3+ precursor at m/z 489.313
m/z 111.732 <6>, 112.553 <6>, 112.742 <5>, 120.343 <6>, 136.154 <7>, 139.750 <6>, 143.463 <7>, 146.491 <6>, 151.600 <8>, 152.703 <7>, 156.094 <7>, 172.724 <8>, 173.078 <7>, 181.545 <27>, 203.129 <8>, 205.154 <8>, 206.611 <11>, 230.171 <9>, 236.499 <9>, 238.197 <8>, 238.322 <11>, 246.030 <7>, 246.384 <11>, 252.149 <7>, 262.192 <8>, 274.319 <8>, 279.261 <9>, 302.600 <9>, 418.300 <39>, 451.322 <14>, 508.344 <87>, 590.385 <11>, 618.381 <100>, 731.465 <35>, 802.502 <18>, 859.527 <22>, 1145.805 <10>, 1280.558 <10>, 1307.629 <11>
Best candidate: [+304.2071]-IAELAGVGK[+304.2071] (prob. 99%)
Molecular formula: C54[13C]14H118N12[15N]4O18
Theoretical neutral mass: 1464.9161 Da
Intensity explained: 55%
Cleavages seen: 7 of 8
From protein: FAD-dependent oxidoreductase domain-containing protein 1 (Foxred1, Q3TQB2)
Location: 299-307
Species: Mus musculus
Observed mass: 1464.917 Da
Matched peaks:
m/z 418.300: b1
m/z 451.322: y1
m/z 508.344: y2
m/z 590.385: a3
m/z 618.381: b3
m/z 731.465: b4
m/z 802.502: b5
m/z 859.527: b6

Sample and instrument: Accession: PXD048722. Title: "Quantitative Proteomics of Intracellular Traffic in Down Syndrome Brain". Biological source: Mus musculus. Cortex synaptic (Triton-insoluble) fraction; urea/thiourea extraction, barocycler trypsin digestion, TMTpro 16plex labelling, high-pH reversed-phase fractionation with concatenation; nanoLC C18 on Orbitrap Eclipse with FAIMS (CV -45/-60/-75), HCD MS2. The sample: strain: Ts65Dn x B6C3F1 offspring; material: cerebral cortex synaptic fraction; extract: Triton-insoluble synaptic fraction. Digestion of the proteins employed trypsin.